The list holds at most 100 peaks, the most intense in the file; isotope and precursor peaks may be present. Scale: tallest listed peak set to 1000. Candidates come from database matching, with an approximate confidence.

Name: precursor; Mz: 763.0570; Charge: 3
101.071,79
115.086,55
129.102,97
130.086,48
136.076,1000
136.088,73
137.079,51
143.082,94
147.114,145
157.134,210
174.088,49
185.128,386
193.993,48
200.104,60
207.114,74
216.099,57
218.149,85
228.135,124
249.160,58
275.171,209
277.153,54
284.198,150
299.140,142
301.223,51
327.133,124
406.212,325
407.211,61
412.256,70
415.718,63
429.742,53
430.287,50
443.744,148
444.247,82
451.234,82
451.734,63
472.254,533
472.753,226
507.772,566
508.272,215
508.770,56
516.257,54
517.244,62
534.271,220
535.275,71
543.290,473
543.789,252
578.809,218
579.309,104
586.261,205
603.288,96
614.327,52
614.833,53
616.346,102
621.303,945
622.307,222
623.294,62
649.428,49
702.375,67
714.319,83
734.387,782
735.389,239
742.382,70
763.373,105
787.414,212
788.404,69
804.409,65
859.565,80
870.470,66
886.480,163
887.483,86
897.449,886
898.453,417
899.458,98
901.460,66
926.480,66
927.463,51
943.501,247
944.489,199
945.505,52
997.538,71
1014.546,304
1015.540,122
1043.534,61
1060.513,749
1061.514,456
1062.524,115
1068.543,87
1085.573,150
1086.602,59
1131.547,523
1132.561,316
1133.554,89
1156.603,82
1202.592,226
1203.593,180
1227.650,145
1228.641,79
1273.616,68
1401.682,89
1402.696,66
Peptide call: AIVQGFGNVGAAAAYYLSQMGAK
Assignment confidence: 99%
Close rivals: none close
Mods: none
Formula: C103H159N27O30S
Theoretical neutral mass: 2286.1467 Da
Matched intensity: 70%
Bond coverage: 19 of 22
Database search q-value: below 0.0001
Taxon: Cellulophaga lytica
Measured neutral mass: 2286.149 Da
Marked peaks: 101.071 [imm Q], 115.086 [internal AA-CO], 129.102 [y1-H2O], 130.086 [y1-NH3], 136.076 [imm Y], 137.079 [imm Y 13C], 143.082 [internal AA], 147.114 [y1], 157.134 [a2], 185.128 [b2], 200.104 [internal GAA], 216.099 [internal SQ], 218.149 [y2], 228.135 [internal VQ], 249.160 [internal YL-CO], 275.171 [y3], 277.153 [internal YL], 284.198 [b3], 299.140 [internal YY-CO], 327.133 [internal YY], 406.212 [y4], 412.256 [b4], 517.244 [y5-NH3], 534.271 [y5], 535.275 [y5 13C], 603.288 [y6-H2O], 616.346 [b6], 621.303 [y6], 622.307 [y6 13C], 734.387 [y7], 735.389 [y7 13C], 787.414 [b8], 886.480 [b9], 887.483 [b9 13C], 897.449 [y8], 898.453 [y8 13C], 899.458 [y8 13C2], 926.480 [b10-NH3], 943.501 [b10], 1014.546 [b11], 1015.540 [b11 13C], 1060.513 [y9], 1061.514 [y9 13C], 1062.524 [y9 13C2], 1068.543 [b12-NH3], 1085.573 [b12], 1131.547 [y10], 1132.561 [y10 13C], 1156.603 [b13], 1202.592 [y11], 1203.593 [y11 13C], 1227.650 [b14], 1273.616 [y12], 1401.682 [y14], 1402.696 [y14 13C]

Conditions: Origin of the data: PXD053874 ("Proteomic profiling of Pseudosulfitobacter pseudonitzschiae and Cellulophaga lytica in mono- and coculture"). The study covers Cellulophaga lytica and Pseudosulfitobacter pseudonitzschiae. The sample: material: cells from agar colonies; medium: RMAR agar (1.2% agar). Proteolysis: trypsin. Note that the data were acquired on Orbitrap Exploris 480 with HCD fragmentation.